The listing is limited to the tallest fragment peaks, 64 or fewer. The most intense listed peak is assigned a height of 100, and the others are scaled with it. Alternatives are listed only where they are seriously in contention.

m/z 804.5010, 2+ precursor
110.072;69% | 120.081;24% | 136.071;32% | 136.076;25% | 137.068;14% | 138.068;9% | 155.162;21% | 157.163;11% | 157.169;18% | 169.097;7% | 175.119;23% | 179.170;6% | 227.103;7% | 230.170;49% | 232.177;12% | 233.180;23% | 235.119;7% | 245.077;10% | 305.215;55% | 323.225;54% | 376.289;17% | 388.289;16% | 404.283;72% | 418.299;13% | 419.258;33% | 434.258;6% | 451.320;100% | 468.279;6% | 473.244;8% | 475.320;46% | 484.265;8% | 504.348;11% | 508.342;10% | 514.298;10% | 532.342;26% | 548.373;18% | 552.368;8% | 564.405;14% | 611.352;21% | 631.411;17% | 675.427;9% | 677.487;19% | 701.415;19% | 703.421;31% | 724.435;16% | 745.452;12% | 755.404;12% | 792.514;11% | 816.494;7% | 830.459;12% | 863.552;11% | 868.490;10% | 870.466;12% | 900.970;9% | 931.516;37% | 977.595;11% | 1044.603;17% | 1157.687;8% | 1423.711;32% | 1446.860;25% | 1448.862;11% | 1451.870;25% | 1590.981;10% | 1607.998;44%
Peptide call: (+304.21)-NIVNADLLK(+304.21), probability 99%
Formula: C60[13C]14H128N14[15N]4O20; Calculated monoisotopic mass: 1606.9903 Da; Error: -1.8 ppm; Intensity explained: 32%; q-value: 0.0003; Protein's organism: Python bivittatus
What each peak is:
tag ion: 305.22
b1: 419.26
y1: 451.32
a2: 504.35
b2: 532.34
y2: 564.41
b3: 631.41
y3: 677.49
b4: 745.45
y4: 792.51
b5: 816.49
y5: 863.55
b6: 931.52
y6: 977.60
b7: 1044.60
b8: 1157.69
p: 1608.00

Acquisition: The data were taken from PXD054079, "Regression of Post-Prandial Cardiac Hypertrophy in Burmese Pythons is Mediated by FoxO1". Origin (species): Python bivittatus. Ventricle lysed in SDS buffer, reduced/alkylated, SP3 digestion with Lys-C/trypsin, TMTpro 16-plex labelling, high-pH reversed-phase fractionation into 12 fractions, nano C18 LC on Q Exactive HF-X, HCD MS2 data-dependent top-15. Conditions of this sample: material: heart ventricle tissue; mixed: pooled feeding timepoints (TMT multiplex). The protease here was trypsin. Measured on Q Exactive HF-X. Fragments with a clear isotope pattern were recalculated as singly charged ions.